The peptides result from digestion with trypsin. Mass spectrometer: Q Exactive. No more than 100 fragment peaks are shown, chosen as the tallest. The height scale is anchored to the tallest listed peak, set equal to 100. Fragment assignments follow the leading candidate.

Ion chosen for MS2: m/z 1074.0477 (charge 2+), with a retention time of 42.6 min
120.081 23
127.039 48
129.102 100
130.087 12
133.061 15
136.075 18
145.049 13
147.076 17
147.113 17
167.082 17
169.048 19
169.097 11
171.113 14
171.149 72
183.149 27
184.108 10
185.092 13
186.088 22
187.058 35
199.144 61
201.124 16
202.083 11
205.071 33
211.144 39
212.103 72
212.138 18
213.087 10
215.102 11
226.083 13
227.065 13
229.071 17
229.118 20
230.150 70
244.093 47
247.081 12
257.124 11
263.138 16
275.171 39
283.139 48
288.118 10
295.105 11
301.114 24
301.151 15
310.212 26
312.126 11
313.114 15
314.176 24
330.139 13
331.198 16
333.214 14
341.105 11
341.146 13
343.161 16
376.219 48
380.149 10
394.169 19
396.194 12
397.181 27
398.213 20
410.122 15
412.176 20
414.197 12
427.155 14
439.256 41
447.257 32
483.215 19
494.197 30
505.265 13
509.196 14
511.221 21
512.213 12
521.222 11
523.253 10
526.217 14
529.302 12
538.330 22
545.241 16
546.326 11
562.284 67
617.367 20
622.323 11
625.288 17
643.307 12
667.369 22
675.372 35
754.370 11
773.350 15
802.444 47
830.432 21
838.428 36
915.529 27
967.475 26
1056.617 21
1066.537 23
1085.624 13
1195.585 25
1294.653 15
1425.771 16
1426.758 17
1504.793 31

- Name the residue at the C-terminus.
  The residue is glutamine (Q).

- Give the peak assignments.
  Y immonium	136.075
y1	147.076
a2	171.149
b2	199.144
GGS internal	202.083
y2	275.171
GET internal	288.118
DQG internal	301.114
PLV internal	310.212
QGGS internal	330.139
VDQ internal	343.161
y3	376.219
PLVE internal	439.256
y4	505.265
EVEY internal	521.222
y5	562.284
b7-H2O	625.288
b7	643.307
PLVEVE internal	667.369
y6	675.372
y7	838.428
y8	967.475
y9	1066.537
y10	1195.585
y11	1294.653
y13	1504.793

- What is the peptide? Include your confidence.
  1) VVDQGGSPLVEVEYLGETKQ (almost certain, 99%)

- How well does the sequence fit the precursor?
  The expected m/z is 1074.0470, making the error +0.7 ppm.

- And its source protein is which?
  non-chaperonin molecular chaperone ATPase (AA0117_g8627, A0A177DPM7, Alternaria alternata), residues 97 to 116.

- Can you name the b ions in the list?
  b2 and b7.

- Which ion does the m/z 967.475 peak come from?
  At m/z 967.475: y8, corresponding to the last 8 residues (EYLGETKQ), charge 1+.